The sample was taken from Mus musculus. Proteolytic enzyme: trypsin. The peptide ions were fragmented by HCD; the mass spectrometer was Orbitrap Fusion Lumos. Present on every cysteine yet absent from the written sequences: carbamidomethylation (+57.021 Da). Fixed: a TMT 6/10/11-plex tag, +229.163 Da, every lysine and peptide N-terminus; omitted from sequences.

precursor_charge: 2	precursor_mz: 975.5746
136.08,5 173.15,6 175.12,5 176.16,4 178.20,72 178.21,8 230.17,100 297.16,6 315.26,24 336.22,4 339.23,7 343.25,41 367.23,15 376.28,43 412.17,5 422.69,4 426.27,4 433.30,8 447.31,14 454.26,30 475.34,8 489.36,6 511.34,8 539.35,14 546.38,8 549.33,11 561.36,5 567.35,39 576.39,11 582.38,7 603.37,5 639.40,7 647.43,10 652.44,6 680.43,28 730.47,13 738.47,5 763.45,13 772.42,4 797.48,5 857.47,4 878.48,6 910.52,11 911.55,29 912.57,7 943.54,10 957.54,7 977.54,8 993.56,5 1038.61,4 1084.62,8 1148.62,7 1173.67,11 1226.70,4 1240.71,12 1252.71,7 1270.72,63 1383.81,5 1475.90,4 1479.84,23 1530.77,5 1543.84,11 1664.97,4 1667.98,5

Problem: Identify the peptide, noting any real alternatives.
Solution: HSLLPPVVDTTQGK
Conf.: very strong, 99%
Competing matches: none found

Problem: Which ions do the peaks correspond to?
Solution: 376.28: y1 +K, 433.30: y2 +G, 561.36: y3 +Q, 763.45: y5 +TT, 878.48: y6 +D, 977.54: y7 +V, 1173.67: y9 +PV, 1270.72: y10 +P, 1383.81: y11 +L, 367.23: b1 +H, 454.26: b2 +S, 567.35: b3 +L, 680.43: b4 +L, 1252.71: y10-H2O, 549.33: b3-H2O, 339.23: a1, 426.27: a2, 539.35: a3, 652.44: a4, 230.17: whole tag

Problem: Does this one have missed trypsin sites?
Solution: It has none.

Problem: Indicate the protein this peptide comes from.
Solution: Carboxylesterase 1C (Ces1c, P23953), residues 19 to 32.

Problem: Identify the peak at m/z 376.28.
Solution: The ion observed at m/z 376.28 is y1. It represents the last residue (K), charge 1+.

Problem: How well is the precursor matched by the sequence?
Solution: Compared with the calculated m/z (975.5749), the error amounts to -0.3 ppm.